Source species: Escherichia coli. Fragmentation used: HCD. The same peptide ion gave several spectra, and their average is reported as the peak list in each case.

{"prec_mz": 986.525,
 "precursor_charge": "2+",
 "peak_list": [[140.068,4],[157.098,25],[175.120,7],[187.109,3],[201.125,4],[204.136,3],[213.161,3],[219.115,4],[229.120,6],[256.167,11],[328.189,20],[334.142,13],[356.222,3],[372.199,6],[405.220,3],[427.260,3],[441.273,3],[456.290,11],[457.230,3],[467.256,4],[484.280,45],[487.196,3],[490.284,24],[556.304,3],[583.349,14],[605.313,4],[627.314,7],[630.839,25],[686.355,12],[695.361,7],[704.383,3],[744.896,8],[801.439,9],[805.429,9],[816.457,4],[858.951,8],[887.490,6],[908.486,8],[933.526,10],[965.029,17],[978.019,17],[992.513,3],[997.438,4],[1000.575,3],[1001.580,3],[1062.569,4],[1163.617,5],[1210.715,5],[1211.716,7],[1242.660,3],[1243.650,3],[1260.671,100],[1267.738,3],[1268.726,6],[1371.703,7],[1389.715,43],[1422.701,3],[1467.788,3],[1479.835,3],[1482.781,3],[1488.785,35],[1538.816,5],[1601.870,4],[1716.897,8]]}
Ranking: {"(carb)-LVDIVEPTEKTVDALMR": "99%"}
Modifications: carbamylation on the N-terminus
Calculated monoisotopic mass: 1971.0347 Da
Explained intensity: 78%
Taxon: Escherichia coli
Order taken from the database: A14-M16
Peaks accounted for: 1260.671 y11, 484.280 b4, 1389.715 y12, 1488.785 y13, 630.839 y11++, 157.098 b1, 490.284 y4, 328.189 internal-VDI, 978.019 parent-NH3++, 583.349 b5, 256.167 b2, 456.290 a4, 933.526 y8, 801.439 y14++, 805.429 y7, 858.951 y15++, 908.486 y16++, 744.896 y13++, 1716.897 y15, 695.361 y12++, 175.120 y1, 1371.703 y12-H2O, 229.120 internal-DI, 1163.617 y10, 1062.569 y9, 1601.870 y14, 605.313 y5, 201.125 internal-TV, 427.260 internal-VDIV, 213.161 internal-IV, 1482.781 b13, 704.383 y6, 1243.650 y11-NH3, 1242.660 y11-H2O, 457.230 internal-DIVE